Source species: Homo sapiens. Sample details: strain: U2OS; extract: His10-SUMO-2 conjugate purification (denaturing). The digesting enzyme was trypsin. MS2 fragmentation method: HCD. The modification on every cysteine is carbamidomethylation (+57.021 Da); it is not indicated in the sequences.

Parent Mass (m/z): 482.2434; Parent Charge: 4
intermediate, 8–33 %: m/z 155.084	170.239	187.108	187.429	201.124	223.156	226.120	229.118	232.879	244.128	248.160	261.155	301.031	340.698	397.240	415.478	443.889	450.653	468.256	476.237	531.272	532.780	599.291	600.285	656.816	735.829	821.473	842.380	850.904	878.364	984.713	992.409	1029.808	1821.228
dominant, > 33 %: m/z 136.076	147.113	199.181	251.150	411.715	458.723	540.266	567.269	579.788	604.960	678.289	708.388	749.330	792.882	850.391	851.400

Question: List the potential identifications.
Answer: IIDVLRSHNEACQENK
P(correct): 99%

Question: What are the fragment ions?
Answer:
- y_1, 147.113
- a_2, 199.181
- y_2-NH3, 244.128
- y_2, 261.155
- y_14+++, 567.269
- y_15+++, 604.960
- y_5, 678.289
- y_6, 749.330
- y_13++, 792.882
- y_14++, 850.391
- y_7, 878.364
- y_8, 992.409